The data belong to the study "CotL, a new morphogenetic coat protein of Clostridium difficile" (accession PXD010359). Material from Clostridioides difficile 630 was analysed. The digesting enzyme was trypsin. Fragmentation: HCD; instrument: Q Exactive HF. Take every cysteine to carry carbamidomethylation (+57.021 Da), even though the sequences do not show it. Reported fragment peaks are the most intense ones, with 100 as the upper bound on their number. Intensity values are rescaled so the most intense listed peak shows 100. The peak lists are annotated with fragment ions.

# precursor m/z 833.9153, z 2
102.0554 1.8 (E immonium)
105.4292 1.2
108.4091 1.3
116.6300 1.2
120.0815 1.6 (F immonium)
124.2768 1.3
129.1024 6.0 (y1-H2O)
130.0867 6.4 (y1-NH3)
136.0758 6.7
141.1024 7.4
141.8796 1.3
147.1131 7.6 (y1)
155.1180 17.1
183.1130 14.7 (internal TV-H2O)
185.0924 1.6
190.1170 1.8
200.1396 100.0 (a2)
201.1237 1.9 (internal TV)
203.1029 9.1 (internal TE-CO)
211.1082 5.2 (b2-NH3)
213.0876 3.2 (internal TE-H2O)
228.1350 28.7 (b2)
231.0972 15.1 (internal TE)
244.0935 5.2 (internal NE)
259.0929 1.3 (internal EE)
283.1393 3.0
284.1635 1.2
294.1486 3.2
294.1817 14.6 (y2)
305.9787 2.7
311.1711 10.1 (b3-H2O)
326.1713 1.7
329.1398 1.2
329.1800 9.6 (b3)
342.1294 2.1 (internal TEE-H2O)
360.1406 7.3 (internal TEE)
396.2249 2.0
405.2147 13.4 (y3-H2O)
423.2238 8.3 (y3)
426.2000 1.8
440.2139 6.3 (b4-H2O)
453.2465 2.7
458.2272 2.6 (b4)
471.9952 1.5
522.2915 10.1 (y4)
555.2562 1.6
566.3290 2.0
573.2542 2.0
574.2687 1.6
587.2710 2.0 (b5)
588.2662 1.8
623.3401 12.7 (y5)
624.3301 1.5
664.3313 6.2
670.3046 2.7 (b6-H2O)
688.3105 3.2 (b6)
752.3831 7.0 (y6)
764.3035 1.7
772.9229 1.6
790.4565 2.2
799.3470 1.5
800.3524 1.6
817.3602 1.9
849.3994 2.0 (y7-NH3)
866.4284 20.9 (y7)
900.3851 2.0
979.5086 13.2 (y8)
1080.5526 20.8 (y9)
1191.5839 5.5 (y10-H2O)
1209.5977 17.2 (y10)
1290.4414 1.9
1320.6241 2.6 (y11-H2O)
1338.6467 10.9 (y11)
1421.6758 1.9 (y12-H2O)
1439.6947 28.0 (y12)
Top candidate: NITEETLNETVEFK
Assignment confidence: very high, 99%
Precursor error: +3.8 ppm
Share of listed intensity explained: 83%
Backbone bonds with an ion: 12 of 13
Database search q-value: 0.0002
From protein: Spore coat protein CotB (cotB, Q18C29)
Residues: 247-260